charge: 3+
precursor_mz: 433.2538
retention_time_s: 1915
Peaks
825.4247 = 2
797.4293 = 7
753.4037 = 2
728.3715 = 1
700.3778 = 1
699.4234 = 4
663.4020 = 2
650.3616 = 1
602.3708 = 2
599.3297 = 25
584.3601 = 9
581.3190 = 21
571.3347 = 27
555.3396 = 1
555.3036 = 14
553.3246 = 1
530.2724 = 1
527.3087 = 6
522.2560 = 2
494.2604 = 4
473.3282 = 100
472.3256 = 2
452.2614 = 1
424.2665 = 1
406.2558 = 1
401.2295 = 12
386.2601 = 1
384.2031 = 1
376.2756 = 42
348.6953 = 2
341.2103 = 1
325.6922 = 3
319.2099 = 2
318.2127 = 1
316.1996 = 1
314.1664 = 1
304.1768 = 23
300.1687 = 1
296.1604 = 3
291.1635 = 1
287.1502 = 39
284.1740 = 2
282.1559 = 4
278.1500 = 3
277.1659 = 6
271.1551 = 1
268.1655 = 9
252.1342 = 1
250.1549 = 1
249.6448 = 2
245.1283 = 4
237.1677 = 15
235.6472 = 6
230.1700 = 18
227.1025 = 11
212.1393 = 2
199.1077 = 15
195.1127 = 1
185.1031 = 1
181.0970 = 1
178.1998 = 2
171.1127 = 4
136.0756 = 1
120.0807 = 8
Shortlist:
1) FRPPTPEPK[TMT6plex] (prob. 99%)
Elemental formula: C58[13C]4H97N14[15N]O15; Theoretical neutral mass: 1296.7393 Da; Intensity explained: 82%; Cleavages seen: 7 of 8; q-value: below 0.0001; Source protein: Large ribosomal subunit protein mL45 (Mrpl45, Q9D0Q7); Organism: Mus musculus
Labelled peaks: imm(F) (120.0807) | internal-PT-CO (171.1127) | internal-PT-H2O (181.0970) | internal-PP (195.1127) | internal-PT (199.1077) | internal-PE (227.1025) | whole tag (230.1700) | y2^2 (237.1677) | b4^2 (249.6448) | internal-PPT-H2O (278.1500) | b2-NH3 (287.1502) | b5-H2O^2 (291.1635) | internal-PPT (296.1604) | b5^2 (300.1687) | b2 (304.1768) | y4-H2O^2 (341.2103) | b6^2 (348.6953) | y1 (376.2756) | b3-NH3 (384.2031) | b3 (401.2295) | internal-RPPT (452.2614) | y2 (473.3282) | internal-PPTPE (522.2560) | a5 (571.3347) | b5-H2O (581.3190) | y3-H2O (584.3601) | b5 (599.3297) | y3 (602.3708) | y4 (699.4234) | a7 (797.4293) | b7 (825.4247)

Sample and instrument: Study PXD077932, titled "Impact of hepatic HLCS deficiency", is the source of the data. Species: Mus musculus. Sample conditions: run type: fraction series; material: liver; genotype: Hlcs floxed; time: 24 h fasted; tmt mix: eGFP-injected control and iCre-injected Hlcs liver knockout; fraction: 17. Enzyme used for proteolysis: trypsin. Fragmentation: HCD; instrument: Orbitrap Fusion Lumos.